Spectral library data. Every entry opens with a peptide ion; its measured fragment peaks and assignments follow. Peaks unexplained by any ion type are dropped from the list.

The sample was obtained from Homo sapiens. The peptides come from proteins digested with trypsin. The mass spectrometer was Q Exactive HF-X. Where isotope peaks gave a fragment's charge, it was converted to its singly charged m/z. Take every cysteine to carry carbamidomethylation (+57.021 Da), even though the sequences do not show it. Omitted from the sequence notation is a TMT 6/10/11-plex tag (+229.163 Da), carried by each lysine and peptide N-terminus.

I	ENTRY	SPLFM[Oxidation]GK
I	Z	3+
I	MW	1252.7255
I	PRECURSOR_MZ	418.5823
mass	I %	label
120.081	100	imm F
230.170	55	tag ion
289.208	5	a1
317.202	54	b1
376.276	35	y1
397.250	9	parent-CH4SO(3+)
414.255	6	b2
433.297	73	y2
499.344	28	a3
516.335	59	y3-CH4SO
527.339	82	b3
580.332	7	y3
646.414	13	a4
663.405	6	y4-CH4SO
674.409	21	b4
How sure: 0.99

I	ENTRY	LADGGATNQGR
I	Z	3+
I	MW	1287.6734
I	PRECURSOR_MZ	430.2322
mass	I %	label
112.087	22	imm R-NH3
158.092	30	y1-NH3
175.119	100	y1
230.170	79	tag ion
232.141	9	y2
315.259	12	a1
343.172	6	y3-NH3
343.254	23	b1
360.199	10	y3
414.291	15	b2
474.242	22	y4
529.319	25	b3
558.346	9	a4
575.289	18	y5
586.340	19	b4
615.367	6	a5
643.362	35	b5
How sure: 0.99

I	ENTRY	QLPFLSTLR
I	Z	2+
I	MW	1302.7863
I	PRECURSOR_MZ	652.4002
mass	I %	label
101.071	10	imm Q
120.081	39	imm F
158.092	8	y1-NH3
175.119	31	y1
230.170	100	tag ion
330.233	16	a1
358.228	43	b1
471.313	26	b2
568.366	7	b3
715.434	14	b4
833.488	24	y7
946.572	9	y8
1303.790	55	parent
How sure: 0.98

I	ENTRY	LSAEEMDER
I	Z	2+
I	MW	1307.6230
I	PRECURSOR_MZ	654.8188
mass	I %	label
102.055	16	imm E
104.053	8	imm M
112.087	6	imm R-NH3
141.066	3	SA-H2O internal
158.092	9	y1-NH3
159.076	5	SA internal
175.119	53	y1
230.170	74	tag ion
245.077	5	DE internal
286.151	4	y2-H2O
287.135	5	y2-NH3
304.161	100	y2
315.259	13	a1
343.254	12	b1
430.286	8	b2
473.329	4	a3
501.324	7	b3
550.227	4	y4
630.366	15	b4
679.271	6	y5
731.414	3	a5
759.409	17	b5
890.448	5	b6
966.384	12	y8
1005.476	32	b7
How sure: 0.99